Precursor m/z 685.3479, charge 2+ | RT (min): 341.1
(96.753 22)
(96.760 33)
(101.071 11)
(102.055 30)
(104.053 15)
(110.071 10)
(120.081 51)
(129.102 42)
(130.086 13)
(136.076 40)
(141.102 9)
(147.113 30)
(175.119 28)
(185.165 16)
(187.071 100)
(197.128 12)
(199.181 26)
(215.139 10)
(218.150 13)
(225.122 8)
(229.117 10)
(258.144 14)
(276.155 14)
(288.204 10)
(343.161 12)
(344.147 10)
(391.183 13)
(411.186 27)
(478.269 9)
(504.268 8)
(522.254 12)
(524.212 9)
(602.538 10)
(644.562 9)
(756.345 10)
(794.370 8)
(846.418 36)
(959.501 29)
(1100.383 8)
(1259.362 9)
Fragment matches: 101.071 (imm Q); 102.055 (imm E); 129.102 (y1-H2O); 130.086 (y1-NH3); 147.113 (y1); 197.128 (a2); 225.122 (b2); 258.144 (y2-H2O); 276.155 (y2); 343.161 (int. IND); 391.183 (y3); 411.186 (b4); 504.268 (y4); 846.418 (y7); 959.501 (y8)
Likeliest peptide: (pyro)-QLGEINDLLDEK
ID confidence: 99%
PTMs: cyclisation to pyroglutamate on the N-terminus
Elemental formula: C59H96N14O23
Error: +2.9 ppm
Explained intensity: 38%
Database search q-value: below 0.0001
Protein match: Tropomyosin (TRIADDRAFT_51860, B3RL32)
Location: 213-224
Measured neutral mass: 1368.681 Da

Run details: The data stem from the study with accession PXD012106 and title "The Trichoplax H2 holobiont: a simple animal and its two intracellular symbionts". In terms of species, the sample is from Trichoplax sp. H2. The sample: material: whole animals. Enzymatic digestion was performed using trypsin. Setup: Q Exactive, HCD.